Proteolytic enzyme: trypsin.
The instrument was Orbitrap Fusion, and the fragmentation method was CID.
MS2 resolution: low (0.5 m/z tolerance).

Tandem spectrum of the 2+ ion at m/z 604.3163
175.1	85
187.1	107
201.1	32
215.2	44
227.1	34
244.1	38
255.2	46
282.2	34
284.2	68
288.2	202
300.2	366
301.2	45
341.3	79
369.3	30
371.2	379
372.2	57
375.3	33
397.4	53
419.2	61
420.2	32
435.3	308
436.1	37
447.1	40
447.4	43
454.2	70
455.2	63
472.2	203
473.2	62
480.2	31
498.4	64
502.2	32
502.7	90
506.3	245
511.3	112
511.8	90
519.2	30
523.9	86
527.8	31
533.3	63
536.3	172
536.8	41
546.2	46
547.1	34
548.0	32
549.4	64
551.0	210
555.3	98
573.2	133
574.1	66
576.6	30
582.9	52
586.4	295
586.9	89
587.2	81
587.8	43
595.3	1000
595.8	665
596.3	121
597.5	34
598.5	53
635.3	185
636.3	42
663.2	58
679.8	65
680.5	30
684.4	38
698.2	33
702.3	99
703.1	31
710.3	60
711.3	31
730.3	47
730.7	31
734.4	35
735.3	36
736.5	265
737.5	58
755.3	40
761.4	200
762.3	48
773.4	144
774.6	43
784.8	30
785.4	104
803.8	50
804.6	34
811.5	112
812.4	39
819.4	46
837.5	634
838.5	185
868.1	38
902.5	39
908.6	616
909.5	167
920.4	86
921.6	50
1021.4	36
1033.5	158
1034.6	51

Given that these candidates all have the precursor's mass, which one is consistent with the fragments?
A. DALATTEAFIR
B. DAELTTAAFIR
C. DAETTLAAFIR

DALATTEAFIR, choice A.

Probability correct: 0.99
Ions assigned: parent-H2O²⁺ (595.3); y7 (837.5); y8 (908.6); b4 (371.2); b3 (300.2); y3 (435.3); y6 (736.5); y4 (506.3); b5 (472.2); y2 (288.2); y7 iso1 (838.5); y5 (635.3); y8 iso1 (909.5); b10 (1033.5); b8 (773.4); b6 (573.2); y9²⁺ (511.3); b2 (187.1); b7 (702.3); b6-H2O (555.3); b9 (920.4); y1 (175.1); b5-H2O (454.2); b6 iso1 (574.1); b5 iso1 (473.2); y6 iso1 (737.5); b4 iso1 (372.2); b10 iso1 (1034.6); y7-H2O (819.4); y5 iso1 (636.3); b8-H2O (755.3); b9-H2O (902.5); b7-H2O (684.4); y3 iso1 (436.1); b3-H2O (282.2); b7 iso1 (703.1)